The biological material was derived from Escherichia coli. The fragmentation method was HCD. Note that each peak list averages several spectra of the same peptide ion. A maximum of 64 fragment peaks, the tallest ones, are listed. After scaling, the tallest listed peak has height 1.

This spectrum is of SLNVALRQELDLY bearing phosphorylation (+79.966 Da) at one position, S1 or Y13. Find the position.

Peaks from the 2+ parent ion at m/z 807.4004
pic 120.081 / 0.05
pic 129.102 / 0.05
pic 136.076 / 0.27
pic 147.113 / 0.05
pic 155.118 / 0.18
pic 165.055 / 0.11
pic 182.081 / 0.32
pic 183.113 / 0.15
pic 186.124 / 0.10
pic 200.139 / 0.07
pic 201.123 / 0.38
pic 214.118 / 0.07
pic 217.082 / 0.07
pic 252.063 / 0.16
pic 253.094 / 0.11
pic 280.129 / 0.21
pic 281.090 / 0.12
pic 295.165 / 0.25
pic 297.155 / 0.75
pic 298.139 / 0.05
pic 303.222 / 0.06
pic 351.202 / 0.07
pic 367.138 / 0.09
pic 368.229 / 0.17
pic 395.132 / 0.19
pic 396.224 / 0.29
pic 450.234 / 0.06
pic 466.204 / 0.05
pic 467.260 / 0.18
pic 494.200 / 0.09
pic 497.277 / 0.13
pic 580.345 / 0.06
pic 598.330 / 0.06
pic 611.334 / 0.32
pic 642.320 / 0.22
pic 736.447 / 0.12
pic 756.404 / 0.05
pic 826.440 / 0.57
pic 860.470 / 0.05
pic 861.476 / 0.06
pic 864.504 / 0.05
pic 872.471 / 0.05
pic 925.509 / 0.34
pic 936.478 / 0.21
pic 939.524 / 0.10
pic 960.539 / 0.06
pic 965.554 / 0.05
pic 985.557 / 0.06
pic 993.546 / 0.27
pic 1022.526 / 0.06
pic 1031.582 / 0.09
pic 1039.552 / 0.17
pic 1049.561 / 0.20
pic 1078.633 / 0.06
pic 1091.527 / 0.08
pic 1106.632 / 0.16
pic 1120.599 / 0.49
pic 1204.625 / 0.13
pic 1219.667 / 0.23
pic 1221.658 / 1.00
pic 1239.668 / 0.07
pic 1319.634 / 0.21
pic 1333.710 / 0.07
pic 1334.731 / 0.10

The observation of y1 at 182.081, y2 at 295.165 and y9 at 1120.599 is consistent with S1 and inconsistent with Y13. The answer is S1, corresponding to S[Phospho]LNVALRQELDLY.

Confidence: 0.99
Peak annotations: immonium Y = 136.076 | y1 = 182.081 | b2-H3PO4 = 183.113 | int(NV-CO) = 186.124 | int(NV) = 214.118 | a2 = 253.094 | b2 = 281.090 | y2 = 295.165 | b3-H3PO4 = 297.155 | a3 = 367.138 | b3 = 395.132 | b4-H3PO4 = 396.224 | a4 = 466.204 | b5-H3PO4 = 467.260 | b4 = 494.200 | b9-H3PO4(2+) = 497.277 | b6-H3PO4 = 580.345 | b11-H3PO4(2+) = 611.334 | b7-H3PO4 = 736.447 | b8-H3PO4 = 864.504 | y7 = 936.478 | b9-H3PO4 = 993.546 | y8 = 1049.561 | b9 = 1091.527 | b10-H3PO4 = 1106.632 | y9 = 1120.599 | y10 = 1219.667 | b11-H3PO4 = 1221.658 | b11 = 1319.634 | y11 = 1333.710 | b12-H3PO4 = 1334.731